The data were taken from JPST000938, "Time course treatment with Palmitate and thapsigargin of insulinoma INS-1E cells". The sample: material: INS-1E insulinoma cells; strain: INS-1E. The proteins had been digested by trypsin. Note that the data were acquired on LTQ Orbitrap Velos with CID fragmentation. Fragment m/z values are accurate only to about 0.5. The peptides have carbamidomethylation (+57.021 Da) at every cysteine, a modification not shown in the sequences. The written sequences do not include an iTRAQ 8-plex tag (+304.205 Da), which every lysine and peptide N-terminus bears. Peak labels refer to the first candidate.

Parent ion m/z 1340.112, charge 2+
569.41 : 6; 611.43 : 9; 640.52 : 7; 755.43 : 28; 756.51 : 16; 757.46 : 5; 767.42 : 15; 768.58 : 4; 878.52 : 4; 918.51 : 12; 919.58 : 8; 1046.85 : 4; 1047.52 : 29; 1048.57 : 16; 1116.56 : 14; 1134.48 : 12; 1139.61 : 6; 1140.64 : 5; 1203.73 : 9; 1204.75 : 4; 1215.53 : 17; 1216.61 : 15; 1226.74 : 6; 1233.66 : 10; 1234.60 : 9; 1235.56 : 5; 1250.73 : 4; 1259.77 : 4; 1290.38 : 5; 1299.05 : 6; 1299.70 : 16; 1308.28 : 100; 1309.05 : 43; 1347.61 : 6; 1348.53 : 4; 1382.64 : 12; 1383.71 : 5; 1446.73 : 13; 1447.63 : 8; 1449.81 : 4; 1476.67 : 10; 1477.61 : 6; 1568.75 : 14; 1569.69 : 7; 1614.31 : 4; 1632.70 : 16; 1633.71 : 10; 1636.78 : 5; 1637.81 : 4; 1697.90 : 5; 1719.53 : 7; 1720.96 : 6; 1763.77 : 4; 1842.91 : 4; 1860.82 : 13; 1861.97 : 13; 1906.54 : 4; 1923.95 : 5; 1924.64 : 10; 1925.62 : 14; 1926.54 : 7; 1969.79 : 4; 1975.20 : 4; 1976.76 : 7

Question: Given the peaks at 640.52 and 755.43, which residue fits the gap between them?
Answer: Gap: 114.91 | Match: aspartate (D) | Residue mass: 115.03

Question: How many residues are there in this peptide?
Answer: A total of 17 residues.

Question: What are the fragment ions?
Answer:
569.41	b2
611.43	y2
640.52	b3
755.43	b4
756.51	b4 isotope
767.42	y4
768.58	y4 isotope
878.52	y5-H2O
918.51	b5
919.58	b5 isotope
1047.52	b6
1048.57	b6 isotope
1116.56	b7-H2O
1134.48	b7
1203.73	y7
1204.75	y7 isotope
1215.53	b8-H2O
1216.61	b8-H2O isotope
1233.66	b8
1234.60	b8 isotope
1347.61	b9
1348.53	b9 isotope
1446.73	y9
1447.63	y9 isotope
1476.67	b10
1477.61	b10 isotope
1632.70	y11
1633.71	y11 isotope
1636.78	b11
1637.81	b11 isotope
1969.79	b14

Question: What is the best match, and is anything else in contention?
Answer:
1. TYADYESVNECM(+15.99)EGVCK (confidence 0.99)

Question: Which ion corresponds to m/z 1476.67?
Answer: The ion at m/z 1476.67 is b10, corresponding to the first 10 residues (TYADYESVNE), charge 1+.

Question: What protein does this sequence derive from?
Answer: Enhancer of rudimentary homolog (Erh, A0A8I6GLN9, Rattus norvegicus), residues 37 to 53.

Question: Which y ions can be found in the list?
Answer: y2, y4, y7, y9 and y11.

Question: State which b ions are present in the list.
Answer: b2, b3, b4, b5, b6, b7, b8, b9, b10, b11 and b14.